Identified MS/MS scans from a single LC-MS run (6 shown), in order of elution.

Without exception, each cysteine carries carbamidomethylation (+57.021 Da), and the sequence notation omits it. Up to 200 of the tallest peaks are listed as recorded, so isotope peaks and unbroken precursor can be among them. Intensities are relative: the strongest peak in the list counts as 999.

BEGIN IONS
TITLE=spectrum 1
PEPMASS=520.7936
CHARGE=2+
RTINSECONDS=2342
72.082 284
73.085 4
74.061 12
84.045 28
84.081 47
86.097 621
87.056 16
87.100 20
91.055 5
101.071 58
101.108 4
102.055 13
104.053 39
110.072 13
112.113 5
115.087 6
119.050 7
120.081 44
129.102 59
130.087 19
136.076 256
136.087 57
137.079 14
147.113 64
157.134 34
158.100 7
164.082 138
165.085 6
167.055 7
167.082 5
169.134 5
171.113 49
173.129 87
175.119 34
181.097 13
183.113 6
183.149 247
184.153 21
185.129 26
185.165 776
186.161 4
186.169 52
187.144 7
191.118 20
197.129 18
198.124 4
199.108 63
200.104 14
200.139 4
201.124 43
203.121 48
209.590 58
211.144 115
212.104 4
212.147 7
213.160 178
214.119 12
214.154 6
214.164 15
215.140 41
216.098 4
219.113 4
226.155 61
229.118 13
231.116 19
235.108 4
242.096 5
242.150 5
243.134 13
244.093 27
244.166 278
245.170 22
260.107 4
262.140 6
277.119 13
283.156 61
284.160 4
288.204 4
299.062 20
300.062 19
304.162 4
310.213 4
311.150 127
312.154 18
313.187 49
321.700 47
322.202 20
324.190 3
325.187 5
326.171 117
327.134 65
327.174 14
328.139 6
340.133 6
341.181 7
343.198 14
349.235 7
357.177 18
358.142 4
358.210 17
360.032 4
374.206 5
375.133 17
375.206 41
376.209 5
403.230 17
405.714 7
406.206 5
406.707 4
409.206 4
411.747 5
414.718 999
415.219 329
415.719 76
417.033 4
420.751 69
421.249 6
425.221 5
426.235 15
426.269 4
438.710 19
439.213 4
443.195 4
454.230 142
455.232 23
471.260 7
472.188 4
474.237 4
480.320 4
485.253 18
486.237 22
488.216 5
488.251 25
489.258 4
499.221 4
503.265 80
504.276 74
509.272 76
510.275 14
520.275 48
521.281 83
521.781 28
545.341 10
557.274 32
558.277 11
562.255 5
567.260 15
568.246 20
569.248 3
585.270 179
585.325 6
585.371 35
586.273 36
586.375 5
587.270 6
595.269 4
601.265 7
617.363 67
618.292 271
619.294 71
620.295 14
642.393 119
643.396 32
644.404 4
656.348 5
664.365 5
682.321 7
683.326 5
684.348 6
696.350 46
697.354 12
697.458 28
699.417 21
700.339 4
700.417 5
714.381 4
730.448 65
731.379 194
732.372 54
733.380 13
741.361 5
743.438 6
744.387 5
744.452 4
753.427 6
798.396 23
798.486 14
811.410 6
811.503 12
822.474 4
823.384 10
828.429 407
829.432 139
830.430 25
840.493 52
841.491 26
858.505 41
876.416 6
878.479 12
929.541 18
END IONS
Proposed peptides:
1) VIPLDQMPK, probability 99%
Mods: none | Error: -0.9 ppm | Matched intensity: 67% | Observed mass: 1039.573 Da
Fragment assignments: imm(V) 72.082, imm(V)+i 73.085, imm(Q-NH3) 84.045, imm(K-NH3) 84.081, imm(L/I) 86.097, imm(L/I)+i 87.100, imm(Q) 101.071, imm(K) 101.108, imm(M) 104.053, y1-H2O 129.102, y1-NH3 130.087, y1 147.113, internal IP-CO 183.149, internal IP-CO+i 184.153, a2 185.165, a2+i 186.169, internal LD-CO 201.124, internal IP 211.144, internal IP+i 212.147, b2 213.160, b2+i 214.164, internal DQ-CO 216.098, y2-H2O 226.155, internal LD 229.118, internal DQ 244.093, y2 244.166, y2+i 245.170, internal QM 260.107, b3 310.213, internal PLD 326.171, internal PLD+i 327.174, internal LDQ 357.177, internal DQM 375.133, y3 375.206, y3+i 376.209, y7-H2O^2 405.714, y7-NH3^2 406.206, y7-NH3^2+i 406.707, y7^2 414.718, y7^2+i 415.219, y7^2+2i 415.719, internal PLDQ 454.230, internal PLDQ+i 455.232, y8^2 471.260, internal DQMP 472.188, y4-H2O 485.253, y4-NH3 486.237, internal LDQM 488.216, y4 503.265, internal PLDQM 585.270, internal PLDQM+i 586.273, y5-NH3 601.265, y5 618.292, y5+i 619.294, y5+2i 620.295, internal PLDQMP 682.321, internal PLDQMP+i 683.326, y6 731.379, y7-NH3 811.410, y7 828.429, y7+i 829.432, y7+2i 830.430

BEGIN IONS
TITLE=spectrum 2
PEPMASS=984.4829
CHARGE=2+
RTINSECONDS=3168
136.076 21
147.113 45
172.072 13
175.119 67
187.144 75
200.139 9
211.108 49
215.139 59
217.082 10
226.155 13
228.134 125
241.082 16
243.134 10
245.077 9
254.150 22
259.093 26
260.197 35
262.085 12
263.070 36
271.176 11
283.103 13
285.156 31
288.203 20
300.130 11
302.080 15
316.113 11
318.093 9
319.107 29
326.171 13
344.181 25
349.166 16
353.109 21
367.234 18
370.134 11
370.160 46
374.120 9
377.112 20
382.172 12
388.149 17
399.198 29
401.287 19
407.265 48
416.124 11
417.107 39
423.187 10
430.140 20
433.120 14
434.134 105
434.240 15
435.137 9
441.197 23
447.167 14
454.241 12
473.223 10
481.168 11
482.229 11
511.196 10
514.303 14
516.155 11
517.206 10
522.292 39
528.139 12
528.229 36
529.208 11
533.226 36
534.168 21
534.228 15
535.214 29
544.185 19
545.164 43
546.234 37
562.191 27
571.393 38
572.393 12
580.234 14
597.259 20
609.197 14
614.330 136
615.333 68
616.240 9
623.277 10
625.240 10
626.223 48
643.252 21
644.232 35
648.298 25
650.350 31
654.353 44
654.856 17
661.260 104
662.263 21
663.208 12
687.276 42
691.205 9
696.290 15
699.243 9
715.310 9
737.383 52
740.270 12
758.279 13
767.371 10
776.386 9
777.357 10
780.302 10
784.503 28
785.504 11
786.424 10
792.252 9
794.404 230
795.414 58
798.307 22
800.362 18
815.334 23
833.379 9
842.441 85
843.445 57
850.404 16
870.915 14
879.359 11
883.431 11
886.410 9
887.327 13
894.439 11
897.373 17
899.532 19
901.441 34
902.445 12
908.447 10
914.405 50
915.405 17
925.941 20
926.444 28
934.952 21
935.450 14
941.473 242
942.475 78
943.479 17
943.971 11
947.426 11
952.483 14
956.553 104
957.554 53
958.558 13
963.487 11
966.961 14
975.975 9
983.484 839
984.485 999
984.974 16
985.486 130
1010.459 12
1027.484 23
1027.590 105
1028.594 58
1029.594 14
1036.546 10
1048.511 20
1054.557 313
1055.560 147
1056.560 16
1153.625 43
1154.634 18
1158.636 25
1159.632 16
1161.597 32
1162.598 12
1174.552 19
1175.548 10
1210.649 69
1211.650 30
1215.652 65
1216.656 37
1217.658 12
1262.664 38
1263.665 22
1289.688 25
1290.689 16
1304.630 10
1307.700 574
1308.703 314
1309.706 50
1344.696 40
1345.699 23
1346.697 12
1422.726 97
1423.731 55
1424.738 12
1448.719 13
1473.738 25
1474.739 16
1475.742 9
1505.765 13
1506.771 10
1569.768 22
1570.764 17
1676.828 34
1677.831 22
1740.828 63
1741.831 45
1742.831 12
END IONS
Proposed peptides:
1) VQGNM[+15.9949]DPGVLFGSQDFIK, probability 99%
Mods: oxidation on M5 | Error: +2.7 ppm | Matched intensity: 59% | Observed mass: 1966.951 Da
Fragment assignments: y1 147.113, internal GN 172.072, a2 200.139, b2-NH3 211.108, b2 228.134, internal PGV 254.150, y2 260.197, internal NM[+15.9949] 262.085, internal M[+15.9949]D 263.070, b3 285.156, internal QGN 300.130, internal GNM[+15.9949] 319.107, internal PGVL 367.234, internal NM[+15.9949]D 377.112, b4-NH3 382.172, internal GSQD 388.149, b4 399.198, y3 407.265, internal GNM[+15.9949]D 434.134, internal GNM[+15.9949]D+i 435.137, internal QGNM[+15.9949] 447.167, internal PGVLF 514.303, y4 522.292, b5-H2O 528.229, b5-NH3 529.208, b5 546.234, b6-CH4SO 597.259, b6-H2O 643.252, b6-NH3 644.232, y5 650.350, y12^2 654.353, y12^2+i 654.856, b6 661.260, b6+i 662.263, y6 737.383, y7 794.404, y7+i 795.414, b8-NH3 798.307, b8 815.334, b9-CH4SO 850.404, y16^2 870.915, a9 886.410, b9-NH3 897.373, b9 914.405, b9+i 915.405, y17-H2O^2 925.941, y17-H2O^2+i 926.444, y17^2 934.952, y17^2+i 935.450, y8 941.473, y8+i 942.475, y8+2i 943.479, precursor-CH4SO^2 952.483, b10-CH4SO 963.487, precursor-NH3^2 975.975, precursor^2 984.485, b10-NH3 1010.459, b10 1027.484, y9-H2O 1036.546, y9 1054.557, y9+i 1055.560, y9+2i 1056.560, y10 1153.625, y10+i 1154.634, b11 1174.552, b11+i 1175.548, y11 1210.649, y11+i 1211.650, y12-H2O 1289.688, y12-H2O+i 1290.689, y12 1307.700, y12+i 1308.703, y12+2i 1309.706, y13 1422.726, y13+i 1423.731, y13+2i 1424.738, y14-CH4SO 1505.765, y14-CH4SO+i 1506.771, y14 1569.768, y14+i 1570.764, y16-CH4SO 1676.828, y16-CH4SO+i 1677.831, y16 1740.828, y16+i 1741.831, y16+2i 1742.831

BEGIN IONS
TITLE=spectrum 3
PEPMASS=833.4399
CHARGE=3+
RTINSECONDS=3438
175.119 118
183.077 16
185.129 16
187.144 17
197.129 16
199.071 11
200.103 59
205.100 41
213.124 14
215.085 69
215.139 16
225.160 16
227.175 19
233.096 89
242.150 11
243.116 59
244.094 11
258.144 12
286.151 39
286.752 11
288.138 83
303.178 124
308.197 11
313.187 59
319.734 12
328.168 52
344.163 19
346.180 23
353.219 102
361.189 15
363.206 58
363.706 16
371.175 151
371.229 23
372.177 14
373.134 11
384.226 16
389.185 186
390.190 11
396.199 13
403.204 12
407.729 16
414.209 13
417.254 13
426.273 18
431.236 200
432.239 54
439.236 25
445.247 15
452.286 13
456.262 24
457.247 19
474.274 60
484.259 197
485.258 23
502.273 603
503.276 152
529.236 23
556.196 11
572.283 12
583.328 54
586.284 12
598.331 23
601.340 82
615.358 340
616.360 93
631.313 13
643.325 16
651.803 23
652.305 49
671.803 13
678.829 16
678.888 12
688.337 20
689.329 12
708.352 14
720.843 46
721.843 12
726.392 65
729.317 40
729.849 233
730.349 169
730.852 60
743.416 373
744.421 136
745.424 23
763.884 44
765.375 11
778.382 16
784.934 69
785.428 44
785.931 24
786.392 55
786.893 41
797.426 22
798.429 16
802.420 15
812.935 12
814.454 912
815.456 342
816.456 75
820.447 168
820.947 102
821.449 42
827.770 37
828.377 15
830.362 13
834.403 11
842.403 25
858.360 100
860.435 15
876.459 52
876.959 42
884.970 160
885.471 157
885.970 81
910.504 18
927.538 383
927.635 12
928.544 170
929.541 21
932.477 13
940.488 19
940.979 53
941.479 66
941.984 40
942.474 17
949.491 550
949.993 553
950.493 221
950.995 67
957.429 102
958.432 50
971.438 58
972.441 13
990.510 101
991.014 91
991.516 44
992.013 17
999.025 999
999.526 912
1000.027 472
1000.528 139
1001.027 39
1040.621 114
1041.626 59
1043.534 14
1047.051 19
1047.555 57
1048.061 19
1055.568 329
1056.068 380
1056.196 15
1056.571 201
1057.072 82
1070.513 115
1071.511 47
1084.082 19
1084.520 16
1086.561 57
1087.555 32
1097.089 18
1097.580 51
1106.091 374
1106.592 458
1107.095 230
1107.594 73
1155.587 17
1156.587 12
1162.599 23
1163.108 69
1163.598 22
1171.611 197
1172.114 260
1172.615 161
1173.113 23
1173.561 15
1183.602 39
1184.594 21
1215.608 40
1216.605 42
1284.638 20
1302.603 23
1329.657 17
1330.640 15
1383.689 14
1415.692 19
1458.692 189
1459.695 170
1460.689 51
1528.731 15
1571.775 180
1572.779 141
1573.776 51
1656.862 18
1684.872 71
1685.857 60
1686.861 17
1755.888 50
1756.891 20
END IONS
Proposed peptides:
1) GVMTLVEEARENELIAQLAQQR, probability 99%
Mods: none | Error: +0.8 ppm | Matched intensity: 88% | Observed mass: 2497.298 Da
Fragment assignments: y1 175.119, internal IA 185.129, internal TL-CO 187.144, internal TL-H2O 197.129, internal AQ 200.103, internal MT-CO 205.100, internal MT-H2O 215.085, internal TL 215.139, internal LI 227.175, internal MT 233.096, internal QL 242.150, internal EN 244.094, y2-NH3 286.151, b3 288.138, y2 303.178, internal IAQ 313.187, internal MTL-H2O 328.168, internal MTL 346.180, a4 361.189, b4-H2O 371.175, b4-H2O+i 372.177, internal ENE 373.134, internal AQLA 384.226, b4 389.185, b4+i 390.190, y7^2 407.729, y3-NH3 414.209, internal LIAQ 426.273, y3 431.236, y3+i 432.239, internal VMTL 445.247, a5 474.274, b5-H2O 484.259, b5-H2O+i 485.258, b5 502.273, b5+i 503.276, internal RENE 529.236, b6-H2O 583.328, y5-NH3 598.331, b6 601.340, y5 615.358, y5+i 616.360, b13-H2O^2 720.843, y6-NH3 726.392, b13^2 729.849, b13^2+i 730.349, b13^2+2i 730.852, y6 743.416, y6+i 744.421, y6+2i 745.424, y13^2 784.934, b14^2 786.392, b14^2+i 786.893, y7-NH3 797.426, y7-NH3+i 798.429, y7 814.454, y7+i 815.456, y7+2i 816.456, y14^2 820.447, y14^2+i 820.947, y14^2+2i 821.449, precursor-NH3^3 827.770, y15-NH3^2 876.459, y15-NH3^2+i 876.959, y15^2 884.970, y15^2+i 885.471, y15^2+2i 885.970, y8-NH3 910.504, y8 927.538, y8+i 928.544, y8+2i 929.541, y16-H2O^2 940.488, y16-NH3^2 940.979, y16-NH3^2+i 941.479, y16-NH3^2+2i 941.984, y16^2 949.491, y16^2+i 949.993, y16^2+2i 950.493, y16^2+3i 950.995, b18-NH3^2 990.510, b18-NH3^2+i 991.014, b18-NH3^2+2i 991.516, b18-NH3^2+3i 992.013, b18^2 999.025, b18^2+i 999.526, b18^2+2i 1000.027, b18^2+3i 1000.528, y9 1040.621, y9+i 1041.626, y18-NH3^2 1047.051, y18^2 1055.568, y18^2+i 1056.068, y18^2+2i 1056.571, y18^2+3i 1057.072, b10 1086.561, y19-H2O^2 1097.089, y19-NH3^2 1097.580, y19^2 1106.091, y19^2+i 1106.592, y19^2+2i 1107.095, y19^2+3i 1107.594, b21^2 1162.599, y20-NH3^2 1163.108, y20^2 1171.611, y20^2+i 1172.114, y20^2+2i 1172.615, y20^2+3i 1173.113, b11 1215.608, b11+i 1216.605, b12 1329.657, b13 1458.692, b13+i 1459.695, b13+2i 1460.689, b14 1571.775, b14+i 1572.779, b14+2i 1573.776, a15 1656.862, b15 1684.872, b16 1755.888, b16+i 1756.891

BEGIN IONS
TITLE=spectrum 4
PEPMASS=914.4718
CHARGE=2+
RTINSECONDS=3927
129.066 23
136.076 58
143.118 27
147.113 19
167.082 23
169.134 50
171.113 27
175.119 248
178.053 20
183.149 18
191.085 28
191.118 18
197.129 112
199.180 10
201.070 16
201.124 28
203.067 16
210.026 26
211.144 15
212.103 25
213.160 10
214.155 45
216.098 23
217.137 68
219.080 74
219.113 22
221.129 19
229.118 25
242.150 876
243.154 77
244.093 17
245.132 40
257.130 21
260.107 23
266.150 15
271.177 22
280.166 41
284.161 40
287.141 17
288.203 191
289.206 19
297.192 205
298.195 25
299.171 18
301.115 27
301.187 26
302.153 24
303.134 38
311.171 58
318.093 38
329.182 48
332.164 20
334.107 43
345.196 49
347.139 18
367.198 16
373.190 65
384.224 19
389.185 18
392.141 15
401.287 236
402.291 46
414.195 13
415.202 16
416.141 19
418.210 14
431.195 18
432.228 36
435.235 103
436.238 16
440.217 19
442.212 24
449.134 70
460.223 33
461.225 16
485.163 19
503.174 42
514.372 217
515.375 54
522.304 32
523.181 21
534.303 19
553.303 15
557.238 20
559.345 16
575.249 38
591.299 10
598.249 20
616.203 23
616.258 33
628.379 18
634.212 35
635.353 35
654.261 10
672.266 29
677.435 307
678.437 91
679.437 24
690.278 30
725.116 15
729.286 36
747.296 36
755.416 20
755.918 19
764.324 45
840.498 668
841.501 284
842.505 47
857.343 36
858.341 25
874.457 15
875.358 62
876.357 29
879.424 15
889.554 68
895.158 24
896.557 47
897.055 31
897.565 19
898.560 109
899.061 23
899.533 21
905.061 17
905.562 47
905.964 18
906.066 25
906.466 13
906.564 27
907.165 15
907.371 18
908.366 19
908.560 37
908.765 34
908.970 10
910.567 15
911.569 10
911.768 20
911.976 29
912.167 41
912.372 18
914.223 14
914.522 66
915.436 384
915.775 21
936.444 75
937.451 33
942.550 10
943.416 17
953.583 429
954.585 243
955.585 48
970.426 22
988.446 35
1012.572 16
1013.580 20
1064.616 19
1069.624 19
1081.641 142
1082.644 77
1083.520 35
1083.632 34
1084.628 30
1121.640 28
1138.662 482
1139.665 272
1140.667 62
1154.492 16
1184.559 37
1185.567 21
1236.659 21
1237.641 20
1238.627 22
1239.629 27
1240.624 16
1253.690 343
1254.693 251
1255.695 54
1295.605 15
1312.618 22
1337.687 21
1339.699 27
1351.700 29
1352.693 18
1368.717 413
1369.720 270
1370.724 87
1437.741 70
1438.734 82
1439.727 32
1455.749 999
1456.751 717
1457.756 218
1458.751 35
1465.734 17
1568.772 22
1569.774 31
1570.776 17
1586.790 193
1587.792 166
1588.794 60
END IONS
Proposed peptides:
1) AGLMSDDGQIYYLLLR, probability 99%
Mods: none | Error: +2.9 ppm | Matched intensity: 75% | Observed mass: 1826.929 Da
Fragment assignments: b2 129.066, imm(Y) 136.076, internal GL-CO 143.118, internal GL 171.113, y1 175.119, internal MS-CO 191.085, internal MS-H2O 201.070, internal SD 203.067, a3 214.155, internal LM-CO 217.137, internal MS 219.080, b3 242.150, b3+i 243.154, internal LM 245.132, y2-NH3 271.177, y2 288.203, y2+i 289.206, internal GQI 299.171, internal DGQ 301.115, internal GLM 302.153, internal SDD 318.093, internal LMS 332.164, internal MSD 334.107, a4 345.196, b4 373.190, internal GLMS 389.185, y3 401.287, y3+i 402.291, internal DGQI 414.195, internal DDGQ 416.141, a5 432.228, internal IYY 440.217, b5-H2O 442.212, internal MSDD 449.134, b5 460.223, b5+i 461.225, y4 514.372, y4+i 515.375, internal IYYL 553.303, b6-H2O 557.238, b6 575.249, b7-H2O 672.266, y5 677.435, y5+i 678.437, y5+2i 679.437, b7 690.278, b8-H2O 729.286, b8 747.296, y6 840.498, y6+i 841.501, y6+2i 842.505, b9-H2O 857.343, b9-H2O+i 858.341, b9 875.358, b9+i 876.357, precursor-NH3^2 905.964, precursor-NH3^2+i 906.466, y7 953.583, y7+i 954.585, y7+2i 955.585, b10-H2O 970.426, b10 988.446, y8-NH3 1064.616, y8 1081.641, y8+i 1082.644, y9-NH3 1121.640, y9 1138.662, y9+i 1139.665, y9+2i 1140.667, y10-NH3 1236.659, y10 1253.690, y10+i 1254.693, y10+2i 1255.695, y11-NH3 1351.700, y11-NH3+i 1352.693, y11 1368.717, y11+i 1369.720, y11+2i 1370.724, y12-H2O 1437.741, y12-NH3 1438.734, y12-NH3+i 1439.727, y12 1455.749, y12+i 1456.751, y12+2i 1457.756, y12+3i 1458.751, y13-H2O 1568.772, y13-NH3 1569.774, y13-NH3+i 1570.776, y13 1586.790, y13+i 1587.792, y13+2i 1588.794

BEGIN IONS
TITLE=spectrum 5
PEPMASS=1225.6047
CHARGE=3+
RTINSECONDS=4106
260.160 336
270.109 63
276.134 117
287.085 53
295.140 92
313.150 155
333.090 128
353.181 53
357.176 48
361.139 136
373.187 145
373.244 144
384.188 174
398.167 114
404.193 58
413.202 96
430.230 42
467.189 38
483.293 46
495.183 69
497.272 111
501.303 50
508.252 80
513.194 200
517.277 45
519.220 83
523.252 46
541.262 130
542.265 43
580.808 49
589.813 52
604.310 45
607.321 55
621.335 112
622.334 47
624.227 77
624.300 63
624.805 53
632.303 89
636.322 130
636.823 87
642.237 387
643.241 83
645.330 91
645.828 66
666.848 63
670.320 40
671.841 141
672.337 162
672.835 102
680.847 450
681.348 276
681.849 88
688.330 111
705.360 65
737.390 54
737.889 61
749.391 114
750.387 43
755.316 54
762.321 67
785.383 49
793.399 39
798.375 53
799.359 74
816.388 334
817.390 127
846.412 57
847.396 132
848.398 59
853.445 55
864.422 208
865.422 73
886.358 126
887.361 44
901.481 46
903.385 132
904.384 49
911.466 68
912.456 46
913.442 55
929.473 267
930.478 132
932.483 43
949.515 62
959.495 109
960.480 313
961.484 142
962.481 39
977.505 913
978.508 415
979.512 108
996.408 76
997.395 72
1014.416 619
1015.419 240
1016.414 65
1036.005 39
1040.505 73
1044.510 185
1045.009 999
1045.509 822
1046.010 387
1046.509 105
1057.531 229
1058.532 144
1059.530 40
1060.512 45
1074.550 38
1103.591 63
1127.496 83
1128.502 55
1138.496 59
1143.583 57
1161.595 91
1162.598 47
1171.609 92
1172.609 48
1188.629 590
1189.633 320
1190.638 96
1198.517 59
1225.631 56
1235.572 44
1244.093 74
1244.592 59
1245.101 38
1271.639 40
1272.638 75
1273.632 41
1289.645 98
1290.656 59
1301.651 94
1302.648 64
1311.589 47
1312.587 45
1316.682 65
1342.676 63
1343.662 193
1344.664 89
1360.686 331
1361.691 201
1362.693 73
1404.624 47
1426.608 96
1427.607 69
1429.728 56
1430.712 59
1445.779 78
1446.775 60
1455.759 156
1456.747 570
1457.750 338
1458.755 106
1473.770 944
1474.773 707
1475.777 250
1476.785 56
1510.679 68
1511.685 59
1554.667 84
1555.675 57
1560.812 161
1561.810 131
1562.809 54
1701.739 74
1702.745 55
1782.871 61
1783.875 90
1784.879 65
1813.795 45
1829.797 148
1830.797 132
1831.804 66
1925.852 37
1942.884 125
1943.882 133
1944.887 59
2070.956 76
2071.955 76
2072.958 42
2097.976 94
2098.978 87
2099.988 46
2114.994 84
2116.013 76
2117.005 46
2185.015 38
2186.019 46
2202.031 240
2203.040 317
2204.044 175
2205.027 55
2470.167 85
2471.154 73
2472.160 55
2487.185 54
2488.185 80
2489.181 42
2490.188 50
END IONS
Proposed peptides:
1) QEIHIQDLPSQALPGDQDEPFQPSLDQFQIQL, probability 90%
Mods: none | Error: +0.6 ppm | Matched intensity: 63% | Observed mass: 3673.792 Da
Fragment assignments: y2 260.160, internal PGD 270.109, internal FQ 276.134, internal PSQ-H2O 295.140, internal PSQ 313.150, b3-H2O 353.181, internal IQD 357.176, internal PFQ 373.187, y3 373.244, internal PSQA 384.188, internal PGDQ 398.167, internal QFQ 404.193, internal DLPS 413.202, y4-H2O 483.293, internal PSQAL 497.272, y4 501.303, b4 508.252, internal PGDQD 513.194, internal QFQI 517.277, internal DQFQ 519.220, internal PSLDQ 541.262, internal PSLDQ+i 542.265, b5-NH3 604.310, b5 621.335, b5+i 622.334, b11-H2O^2 636.322, b11-H2O^2+i 636.823, internal PGDQDE 642.237, internal PGDQDE+i 643.241, b11^2 645.330, b11^2+i 645.828, b12-H2O^2 671.841, b12-NH3^2 672.337, b12-NH3^2+i 672.835, b12^2 680.847, b12^2+i 681.348, b12^2+2i 681.849, internal PSLDQF 688.330, b13^2 737.390, b13^2+i 737.889, b6 749.391, b7-H2O 846.412, b7-NH3 847.396, b7-NH3+i 848.398, b7 864.422, b7+i 865.422, a8 949.515, b8-H2O 959.495, b8-NH3 960.480, b8-NH3+i 961.484, b8-NH3+2i 962.481, b8 977.505, b8+i 978.508, b8+2i 979.512, b9-NH3 1057.531, b9-NH3+i 1058.532, b9-NH3+2i 1059.530, b9 1074.550, b10-H2O 1143.583, b10 1161.595, b10+i 1162.598, y10-NH3 1171.609, y10-NH3+i 1172.609, y10 1188.629, y10+i 1189.633, y10+2i 1190.638, b22-NH3^2 1235.572, b22^2 1244.093, b22^2+i 1244.592, b22^2+2i 1245.101, b11-H2O 1271.639, b11 1289.645, b11+i 1290.656, y11 1316.682, b12-H2O 1342.676, b12-NH3 1343.662, b12-NH3+i 1344.664, b12 1360.686, b12+i 1361.691, b12+2i 1362.693, a13 1445.779, a13+i 1446.775, b13-H2O 1455.759, b13-NH3 1456.747, b13-NH3+i 1457.750, b13-NH3+2i 1458.755, b13 1473.770, b13+i 1474.773, b13+2i 1475.777, b13+3i 1476.785, y13 1560.812, y13+i 1561.810, y13+2i 1562.809, b19-NH3 2097.976, b19-NH3+i 2098.978, b19-NH3+2i 2099.988, b19 2114.994, b19+i 2116.013, b19+2i 2117.005, y19-NH3 2185.015, y19-NH3+i 2186.019, y19 2202.031, y19+i 2203.040, y19+2i 2204.044, b22-NH3 2470.167, b22-NH3+i 2471.154, b22-NH3+2i 2472.160, b22 2487.185, b22+i 2488.185, b22+2i 2489.181, b22+3i 2490.188

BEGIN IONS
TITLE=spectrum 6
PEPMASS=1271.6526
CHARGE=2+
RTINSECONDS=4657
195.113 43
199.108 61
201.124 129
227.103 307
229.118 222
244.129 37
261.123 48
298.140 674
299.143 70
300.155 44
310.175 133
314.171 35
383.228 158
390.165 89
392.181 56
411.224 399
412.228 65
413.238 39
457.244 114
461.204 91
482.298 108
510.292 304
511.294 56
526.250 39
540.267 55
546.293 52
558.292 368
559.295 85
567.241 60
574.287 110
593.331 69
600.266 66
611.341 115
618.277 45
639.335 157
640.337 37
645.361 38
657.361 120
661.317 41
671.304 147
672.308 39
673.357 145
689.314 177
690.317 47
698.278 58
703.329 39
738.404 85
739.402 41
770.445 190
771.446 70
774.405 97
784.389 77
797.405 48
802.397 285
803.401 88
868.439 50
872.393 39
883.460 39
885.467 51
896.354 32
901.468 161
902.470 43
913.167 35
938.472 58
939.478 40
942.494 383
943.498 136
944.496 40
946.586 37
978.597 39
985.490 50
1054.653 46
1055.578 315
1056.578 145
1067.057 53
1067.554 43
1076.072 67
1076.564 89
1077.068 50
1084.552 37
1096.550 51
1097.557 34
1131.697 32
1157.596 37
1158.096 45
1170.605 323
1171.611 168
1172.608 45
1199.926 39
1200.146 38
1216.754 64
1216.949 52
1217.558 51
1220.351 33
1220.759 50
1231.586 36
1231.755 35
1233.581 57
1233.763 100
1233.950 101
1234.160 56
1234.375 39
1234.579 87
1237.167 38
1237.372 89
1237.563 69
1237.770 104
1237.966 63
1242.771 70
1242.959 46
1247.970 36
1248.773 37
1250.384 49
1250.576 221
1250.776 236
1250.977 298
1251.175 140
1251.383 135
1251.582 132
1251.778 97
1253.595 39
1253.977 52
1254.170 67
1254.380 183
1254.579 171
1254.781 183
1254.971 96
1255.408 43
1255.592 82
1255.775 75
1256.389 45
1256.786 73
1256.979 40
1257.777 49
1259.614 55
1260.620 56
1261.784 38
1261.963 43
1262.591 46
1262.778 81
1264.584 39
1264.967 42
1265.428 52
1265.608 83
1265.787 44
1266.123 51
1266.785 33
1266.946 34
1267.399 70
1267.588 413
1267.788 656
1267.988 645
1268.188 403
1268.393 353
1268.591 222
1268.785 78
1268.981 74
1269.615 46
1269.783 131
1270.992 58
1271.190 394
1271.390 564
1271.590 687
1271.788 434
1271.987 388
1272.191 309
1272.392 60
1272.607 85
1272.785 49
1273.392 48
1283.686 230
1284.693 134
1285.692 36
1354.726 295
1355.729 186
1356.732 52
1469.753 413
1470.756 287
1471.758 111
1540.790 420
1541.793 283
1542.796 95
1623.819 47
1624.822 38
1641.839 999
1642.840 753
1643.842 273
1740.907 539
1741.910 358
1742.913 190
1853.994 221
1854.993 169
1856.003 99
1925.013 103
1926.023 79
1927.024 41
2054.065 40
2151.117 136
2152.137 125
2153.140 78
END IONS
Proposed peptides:
1) EVYPEALVTADALDIGDLVTFYK, probability 99%
Mods: none | Error: +0.6 ppm | Matched intensity: 53% | Observed mass: 2541.291 Da
Fragment assignments: internal PE-CO 199.108, a2 201.124, internal PE 227.103, b2 229.118, internal YP 261.123, internal PEA 298.140, internal PEA+i 299.143, internal DAL 300.155, y2 310.175, internal EAL 314.171, internal YPE 390.165, b3 392.181, internal PEAL 411.224, internal PEAL+i 412.228, internal EALV 413.238, y3 457.244, internal YPEA 461.204, internal PEALV 510.292, internal PEALV+i 511.294, y4 558.292, y4+i 559.295, b5-H2O 600.266, internal PEALVT 611.341, b5 618.277, y5 657.361, a6 661.317, b6-H2O 671.304, b6-H2O+i 672.308, b6 689.314, b6+i 690.317, y6 770.445, y6+i 771.446, a7 774.405, b7-H2O 784.389, b7 802.397, b7+i 803.401, y7-NH3 868.439, b8-H2O 883.460, y7 885.467, b8 901.468, b8+i 902.470, y8 942.494, y8+i 943.498, y8+2i 944.496, y9 1055.578, y9+i 1056.578, y20-H2O^2 1067.057, y20-H2O^2+i 1067.554, y20^2 1076.072, y21^2 1157.596, y21^2+i 1158.096, y10 1170.605, y10+i 1171.611, y10+2i 1172.608, b12 1259.614, b12+i 1260.620, y11 1283.686, y11+i 1284.693, y11+2i 1285.692, y12 1354.726, y12+i 1355.729, y12+2i 1356.732, y13 1469.753, y13+i 1470.756, y13+2i 1471.758, y14 1540.790, y14+i 1541.793, y14+2i 1542.796, y15-H2O 1623.819, y15-H2O+i 1624.822, y15 1641.839, y15+i 1642.840, y15+2i 1643.842, y16 1740.907, y16+i 1741.910, y16+2i 1742.913, y17 1853.994, y17+i 1854.993, y17+2i 1856.003, y18 1925.013, y18+i 1926.023, y18+2i 1927.024, y19 2054.065, y20 2151.117, y20+i 2152.137, y20+2i 2153.140

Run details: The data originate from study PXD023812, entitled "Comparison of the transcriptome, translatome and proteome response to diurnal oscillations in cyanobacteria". Sample organism: Synechocystis sp. PCC 6803 substr. GT-I. The study asks why oscillating transcription under day-night cycles does not translate into oscillating protein levels in cyanobacteria. Synechocystis sp. PCC 6803 was grown in a turbidostat photobioreactor under an artificial sinusoidal day-night light regime and sampled at five diurnal time points in duplicate. The runs are the shotgun proteomics layer of a transcriptome, translatome and proteome comparison. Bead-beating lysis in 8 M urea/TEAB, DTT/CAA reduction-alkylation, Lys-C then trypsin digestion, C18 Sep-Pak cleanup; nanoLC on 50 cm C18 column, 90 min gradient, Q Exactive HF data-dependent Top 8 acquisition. Sample conditions: strain: PCC 6803 substrain GT-I; material: cells; medium: BG-11; setting: turbidostat photobioreactor, artificial day-night light regime, 7% CO2. Digestion protease: trypsin. The instrument in this experiment was Q Exactive HF; ions were fragmented by HCD.